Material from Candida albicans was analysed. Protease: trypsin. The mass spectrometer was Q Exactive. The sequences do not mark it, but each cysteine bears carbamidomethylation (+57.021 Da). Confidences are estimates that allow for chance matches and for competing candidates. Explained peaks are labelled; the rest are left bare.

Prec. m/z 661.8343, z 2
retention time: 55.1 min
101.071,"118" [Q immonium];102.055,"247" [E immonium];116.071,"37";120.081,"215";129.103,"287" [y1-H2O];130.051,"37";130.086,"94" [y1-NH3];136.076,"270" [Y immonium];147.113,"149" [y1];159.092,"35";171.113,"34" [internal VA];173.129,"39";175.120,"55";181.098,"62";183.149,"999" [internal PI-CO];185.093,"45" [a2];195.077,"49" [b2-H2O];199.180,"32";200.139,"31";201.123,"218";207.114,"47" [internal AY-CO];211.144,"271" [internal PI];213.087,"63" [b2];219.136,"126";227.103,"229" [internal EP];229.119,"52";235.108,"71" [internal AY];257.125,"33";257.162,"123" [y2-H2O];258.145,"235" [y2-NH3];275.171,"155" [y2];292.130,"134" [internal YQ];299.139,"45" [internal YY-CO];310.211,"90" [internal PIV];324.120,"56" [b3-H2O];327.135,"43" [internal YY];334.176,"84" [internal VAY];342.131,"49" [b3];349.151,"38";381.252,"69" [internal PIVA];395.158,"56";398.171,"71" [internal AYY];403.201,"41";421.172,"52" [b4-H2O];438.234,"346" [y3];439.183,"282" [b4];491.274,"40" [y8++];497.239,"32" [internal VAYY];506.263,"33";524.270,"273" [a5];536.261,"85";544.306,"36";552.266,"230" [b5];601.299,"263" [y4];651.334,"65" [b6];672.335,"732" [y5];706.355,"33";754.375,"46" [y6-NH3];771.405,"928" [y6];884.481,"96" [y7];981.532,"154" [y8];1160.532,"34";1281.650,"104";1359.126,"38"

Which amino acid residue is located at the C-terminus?
Lysine (K).

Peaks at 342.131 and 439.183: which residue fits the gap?
The gap equals 97.052 and corresponds to proline (P), which has a residue mass of 97.053.

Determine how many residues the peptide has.
The peptide has 11 residues.

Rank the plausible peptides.
#1 (-17.03)-QTEPIVAYYQK (prob. 0.99)